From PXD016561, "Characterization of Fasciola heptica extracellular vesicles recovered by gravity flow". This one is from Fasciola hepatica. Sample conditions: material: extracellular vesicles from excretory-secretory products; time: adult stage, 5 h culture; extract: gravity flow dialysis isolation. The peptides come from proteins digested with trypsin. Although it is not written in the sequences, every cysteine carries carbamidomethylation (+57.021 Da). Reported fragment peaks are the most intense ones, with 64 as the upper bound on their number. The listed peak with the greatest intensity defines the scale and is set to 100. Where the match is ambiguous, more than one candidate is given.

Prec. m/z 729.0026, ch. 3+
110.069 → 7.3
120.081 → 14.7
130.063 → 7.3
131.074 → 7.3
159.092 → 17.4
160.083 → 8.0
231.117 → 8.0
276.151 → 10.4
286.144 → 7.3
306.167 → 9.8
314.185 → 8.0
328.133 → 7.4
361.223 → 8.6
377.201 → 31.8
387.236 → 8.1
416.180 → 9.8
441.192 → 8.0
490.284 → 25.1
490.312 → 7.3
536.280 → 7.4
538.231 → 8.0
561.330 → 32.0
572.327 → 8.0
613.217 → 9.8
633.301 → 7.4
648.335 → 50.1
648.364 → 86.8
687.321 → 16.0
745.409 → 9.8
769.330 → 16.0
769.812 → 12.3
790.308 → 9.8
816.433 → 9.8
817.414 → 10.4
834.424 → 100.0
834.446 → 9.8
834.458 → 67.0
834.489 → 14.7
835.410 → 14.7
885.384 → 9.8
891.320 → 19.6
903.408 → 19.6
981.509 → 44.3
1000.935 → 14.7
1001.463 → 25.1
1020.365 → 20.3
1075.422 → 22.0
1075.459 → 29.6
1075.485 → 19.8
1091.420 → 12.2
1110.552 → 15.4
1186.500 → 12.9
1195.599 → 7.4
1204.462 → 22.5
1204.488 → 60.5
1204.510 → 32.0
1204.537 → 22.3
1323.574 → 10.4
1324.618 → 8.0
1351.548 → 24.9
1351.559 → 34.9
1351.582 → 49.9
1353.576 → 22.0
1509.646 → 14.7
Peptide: LAFMHSSEGDEFWSALTEK, almost certain, 99%
Molecular formula: C98H141N23O32S
Calculated monoisotopic mass: 2183.9834 Da
Share of listed intensity explained: 44%
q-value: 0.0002
From protein: Calpain-B (D915_000674, A0A4E0RJT9)
Location: 215-233
Protein's organism: Fasciola hepatica
Precursor neutral mass: 2183.986 Da
Interpreted peaks: 110.069 -> immonium H | 120.081 -> immonium F | 159.092 -> immonium W | 276.151 -> y2 | 314.185 -> b3-H2O | 377.201 -> y3 | 416.180 -> internal FMH | 490.284 -> y4 | 538.231 -> b10 2+ | 561.330 -> y5 | 648.364 -> y6 | 687.321 -> b6 | 769.330 -> b13 2+ | 816.433 -> y7-H2O | 817.414 -> y7-NH3 | 834.446 -> y7 | 885.384 -> b8-H2O | 903.408 -> b8 | 981.509 -> y8 | 1000.935 -> y17 2+ | 1075.459 -> b10 | 1110.552 -> y9 | 1186.500 -> b11-H2O | 1204.488 -> b11 | 1323.574 -> a12 | 1351.559 -> b12